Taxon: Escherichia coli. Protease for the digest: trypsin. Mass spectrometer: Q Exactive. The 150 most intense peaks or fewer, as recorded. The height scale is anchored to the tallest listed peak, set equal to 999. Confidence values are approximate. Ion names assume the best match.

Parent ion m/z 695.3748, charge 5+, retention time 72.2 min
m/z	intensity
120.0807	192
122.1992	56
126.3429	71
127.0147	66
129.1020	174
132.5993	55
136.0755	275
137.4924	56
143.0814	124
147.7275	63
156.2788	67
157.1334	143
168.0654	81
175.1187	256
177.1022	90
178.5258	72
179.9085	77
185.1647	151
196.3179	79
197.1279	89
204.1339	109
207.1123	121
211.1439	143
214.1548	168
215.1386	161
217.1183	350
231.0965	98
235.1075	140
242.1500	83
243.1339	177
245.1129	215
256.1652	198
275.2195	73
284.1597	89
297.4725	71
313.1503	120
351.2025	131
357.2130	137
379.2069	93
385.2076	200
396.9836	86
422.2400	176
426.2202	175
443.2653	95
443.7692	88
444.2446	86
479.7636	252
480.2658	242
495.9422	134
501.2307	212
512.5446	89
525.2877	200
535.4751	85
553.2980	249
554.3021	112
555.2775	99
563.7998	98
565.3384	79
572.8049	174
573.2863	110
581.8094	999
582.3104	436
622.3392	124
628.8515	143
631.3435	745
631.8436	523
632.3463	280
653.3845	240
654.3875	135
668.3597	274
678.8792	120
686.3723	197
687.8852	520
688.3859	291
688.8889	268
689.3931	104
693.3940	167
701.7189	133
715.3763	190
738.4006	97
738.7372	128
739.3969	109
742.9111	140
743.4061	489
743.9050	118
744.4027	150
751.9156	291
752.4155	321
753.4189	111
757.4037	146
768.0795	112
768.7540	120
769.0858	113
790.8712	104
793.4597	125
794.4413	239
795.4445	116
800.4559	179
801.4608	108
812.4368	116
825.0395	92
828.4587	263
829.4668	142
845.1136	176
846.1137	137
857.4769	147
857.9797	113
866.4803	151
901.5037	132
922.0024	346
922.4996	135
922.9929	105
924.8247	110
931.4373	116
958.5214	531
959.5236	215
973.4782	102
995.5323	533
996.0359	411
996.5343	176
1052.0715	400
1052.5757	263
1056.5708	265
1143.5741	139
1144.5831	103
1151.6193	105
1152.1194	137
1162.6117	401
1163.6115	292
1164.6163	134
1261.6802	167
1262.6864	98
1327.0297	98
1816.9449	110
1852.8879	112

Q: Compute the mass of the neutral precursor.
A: It comes to 3471.838 Da, via (m/z − 1.00728) × 5.

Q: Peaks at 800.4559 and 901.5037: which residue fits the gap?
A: That is a gap of 101.0478, so it matches threonine (T) (residue mass 101.0477).

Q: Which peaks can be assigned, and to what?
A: 120.08 [immonium F], 143.08 [b2], 175.12 [y1], 197.13 [internal-TL-H2O], 214.15 [internal-QL-CO], 215.14 [internal-TL], 231.10 [internal-TE], 242.15 [internal-QL], 243.13 [internal-LE], 256.17 [b3], 357.21 [a4], 385.21 [b4], 426.22 [y3], 479.76 [y8(2+)], 480.27 [y8(2+) isotope], 525.29 [y4], 553.30 [y9(2+)], 555.28 [b6-H2O], 572.80 [y10-H2O(2+)], 573.29 [b6], 581.81 [y10(2+)], 582.31 [y10(2+) isotope], 622.34 [y11-H2O(2+)], 631.34 [y11(2+)], 631.84 [y11(2+) isotope], 632.35 [y11(2+) 2nd isotope], 653.38 [y5], 654.39 [y5 isotope], 668.36 [b7-H2O], 678.88 [y12-H2O(2+)], 686.37 [b7], 687.89 [y12(2+)], 688.39 [y12(2+) isotope], 688.89 [y12(2+) 2nd isotope], 689.39 [y12(2+) 3rd isotope], 739.40 [b8-H2O], 742.91 [y13-H2O(2+)], 743.41 [y13-NH3(2+)], 743.91 [y13-NH3(2+) isotope], 744.40 [y13-NH3(2+) 2nd isotope], 751.92 [y13(2+)], 752.42 [y13(2+) isotope], 757.40 [b8], 768.08 [y21(3+)], 800.46 [y6], 801.46 [y6 isotope], 901.50 [y7], 958.52 [y8], 959.52 [y8 isotope], 1151.62 [y21(2+)], 1152.12 [y21(2+) isotope], 1162.61 [y10], 1163.61 [y10 isotope], 1164.62 [y10 2nd isotope], 1261.68 [y11], 1262.69 [y11 isotope]

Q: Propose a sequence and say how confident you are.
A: AALESTLAAITESLKEGDAVQLVGFGTFKVNHR, 0.99

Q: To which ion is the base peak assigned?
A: mz=581.8094; ion=y10(2+); description=the last 10 residues (GFGTFKVNHR), charge 2+

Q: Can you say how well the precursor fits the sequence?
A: The calculated m/z comes out at 695.3745, for an error of +0.4 ppm.